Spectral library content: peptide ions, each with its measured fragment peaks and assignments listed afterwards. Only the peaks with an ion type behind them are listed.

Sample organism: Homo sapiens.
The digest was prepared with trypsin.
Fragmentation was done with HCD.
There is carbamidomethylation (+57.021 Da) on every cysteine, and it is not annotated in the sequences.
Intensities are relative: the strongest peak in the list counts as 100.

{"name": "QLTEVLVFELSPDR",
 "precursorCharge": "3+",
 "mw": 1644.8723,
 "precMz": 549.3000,
 "msms": [[120.08,100,"immonium F"],[157.11,6,"y1-H2O"],[175.12,36,"y1"],[249.12,9,"int. FE-CO"],[277.12,41,"int. FE"],[387.20,46,"y3"],[474.23,96,"y4"],[554.29,9,"b5-NH3"],[587.31,85,"y5"],[684.39,16,"b6"],[716.35,45,"y6"],[783.46,11,"b7"],[863.43,18,"y7"]]}
Conf.: confident

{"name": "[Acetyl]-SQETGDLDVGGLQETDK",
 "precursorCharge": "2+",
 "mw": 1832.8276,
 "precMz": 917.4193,
 "msms": [[102.05,11,"a1"],[129.10,3,"y1-H2O"],[147.11,7,"y1"],[230.11,12,"a2"],[240.10,66,"b2-H2O"],[241.08,7,"b2-NH3"],[258.11,68,"b2"],[262.14,6,"y2"],[274.10,7,"int. TGD"],[359.15,8,"a3"],[363.19,16,"y3"],[369.14,30,"b3-H2O"],[370.12,5,"b3-NH3"],[387.15,40,"b3"],[401.16,4,"int. GDLD"],[403.15,8,"int. ETGD"],[470.18,11,"b4-H2O"],[488.20,10,"b4"],[492.23,14,"y4"],[527.21,5,"b5-H2O"],[620.28,16,"y5"],[642.24,12,"b6-H2O"],[660.24,11,"b6"],[755.32,6,"b7-H2O"],[773.32,5,"b7"],[790.39,21,"y7"],[829.40,5,"y8-H2O"],[847.41,100,"y8"],[870.34,6,"b8-H2O"],[888.36,4,"b8"],[946.48,42,"y9"],[1044.47,4,"y10-NH3"],[1061.51,79,"y10"],[1174.59,35,"y11"],[1289.62,23,"y12"],[1346.64,66,"y13"],[1447.69,68,"y14"],[1558.71,12,"y15-H2O"],[1576.73,37,"y15"]]}
Conf.: confident

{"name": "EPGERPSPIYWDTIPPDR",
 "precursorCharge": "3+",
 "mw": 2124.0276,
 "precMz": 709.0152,
 "msms": [[136.08,23,"immonium Y"],[159.09,27,"immonium W"],[175.12,13,"y1"],[209.09,2,"b2-H2O"],[217.08,2,"int. DT"],[242.63,16,"y4²⁺"],[290.14,2,"y2"],[302.11,6,"int. WD"],[322.15,4,"int. YW-CO"],[350.15,7,"int. YW"],[385.15,7,"int. WDT-H2O"],[387.20,6,"y3"],[403.16,4,"int. WDT"],[416.70,2,"b8-H2O²⁺"],[465.18,6,"int. YWD"],[466.24,8,"y4-H2O"],[467.23,7,"y4-NH3"],[484.25,100,"y4"],[551.26,4,"b5-H2O"],[554.77,2,"b10-H2O²⁺"],[563.78,2,"b10²⁺"],[597.33,11,"y5"],[647.81,2,"b11-H2O²⁺"],[648.31,2,"b6-H2O"],[656.82,2,"b11²⁺"],[698.38,23,"y6"],[735.34,11,"b7-H2O"],[753.35,2,"b7"],[755.85,6,"b13-H2O²⁺"],[764.86,2,"b13²⁺"],[765.36,2,"b13²⁺ M+1"],[795.39,4,"y7-H2O"],[813.41,29,"y7"],[935.49,4,"a9"],[945.47,37,"b9-H2O"],[949.97,2,"y16²⁺"],[963.48,10,"b9"],[981.48,2,"y8-H2O"],[999.49,15,"y8"],[1108.54,30,"b10-H2O"],[1126.55,14,"b10"],[1162.55,5,"y9"],[1511.69,2,"b13-NH3"]]}
Conf.: confident

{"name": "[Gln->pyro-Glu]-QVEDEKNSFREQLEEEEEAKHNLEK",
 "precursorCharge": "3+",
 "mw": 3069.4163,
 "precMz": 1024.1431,
 "msms": [[211.11,18,"b2"],[245.08,40,"int. ED"],[252.11,13,"int. HN"],[258.14,37,"y2-H2O"],[259.09,7,"int. EE"],[276.15,32,"y2"],[340.15,12,"b3"],[356.11,8,"int. EDE-H2O"],[374.12,9,"int. EDE"],[389.24,13,"y3"],[455.18,47,"b4"],[503.28,53,"y4"],[640.34,71,"y5"],[678.31,8,"y11²⁺"],[737.34,30,"b12²⁺"],[768.43,14,"y6"],[793.87,14,"b13²⁺"],[839.48,15,"y7"],[858.40,17,"b14²⁺"],[914.40,10,"b15-NH3²⁺"],[922.92,27,"b15²⁺"],[951.49,9,"y8-NH3"],[968.51,13,"y8"],[987.44,33,"b16²⁺"],[1018.48,100,"precursor-NH3³⁺"],[1079.53,13,"y17²⁺"],[1097.56,26,"y9"],[1114.54,14,"y18-NH3²⁺"],[1123.03,29,"y18²⁺"],[1171.05,17,"y19-H2O²⁺"],[1171.55,34,"y19-NH3²⁺"],[1180.06,57,"y19²⁺"],[1216.03,10,"b20²⁺"],[1226.61,29,"y10"],[1244.10,13,"y20²⁺"],[1244.61,30,"y20²⁺ M+1"],[1275.57,38,"b21-H2O²⁺"],[1338.60,12,"y11-NH3"],[1355.65,15,"y11"],[1366.14,14,"y22²⁺"],[1462.64,13,"b24²⁺"],[1463.15,30,"b24²⁺ M+1"],[1484.69,11,"y12"]]}
Conf.: confident

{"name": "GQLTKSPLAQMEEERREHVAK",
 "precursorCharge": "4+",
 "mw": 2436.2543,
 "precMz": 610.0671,
 "msms": [[101.07,17,"immonium Q"],[102.05,10,"immonium E"],[104.05,13,"immonium M"],[110.07,40,"immonium H"],[129.10,100,"y1-H2O"],[130.09,15,"y1-NH3"],[147.11,19,"y1"],[169.06,29,"b2-NH3"],[186.09,65,"b2"],[201.12,7,"y2-NH3"],[299.17,11,"b3"],[356.70,7,"b7²⁺"],[448.27,7,"y7²⁺"],[538.27,7,"y13³⁺"],[577.31,7,"y9²⁺"],[605.81,13,"precursor-NH3⁴⁺"],[606.06,11,"precursor-NH3⁴⁺ M+1"],[608.31,10,"y15³⁺"],[615.34,9,"b6"],[637.32,8,"y16³⁺"],[641.83,8,"y10²⁺"],[642.33,8,"y10²⁺ M+1"],[680.01,9,"y17³⁺"],[707.35,23,"b13²⁺"],[713.70,11,"y18³⁺"],[721.41,8,"y6-H2O"],[751.40,19,"y19³⁺"],[762.37,8,"y12-H2O²⁺"],[762.86,12,"b14-H2O²⁺"],[763.37,15,"b14-NH3²⁺"],[764.38,13,"b20³⁺"],[771.37,22,"y12²⁺"],[798.38,9,"y13-NH3²⁺"],[806.89,36,"y13²⁺"],[863.43,11,"y14²⁺"],[911.96,37,"y15²⁺"],[946.48,7,"y16-H2O²⁺"],[946.97,10,"y16-NH3²⁺"],[955.47,36,"y16²⁺"],[1019.52,10,"y17²⁺"]]}
Conf.: confident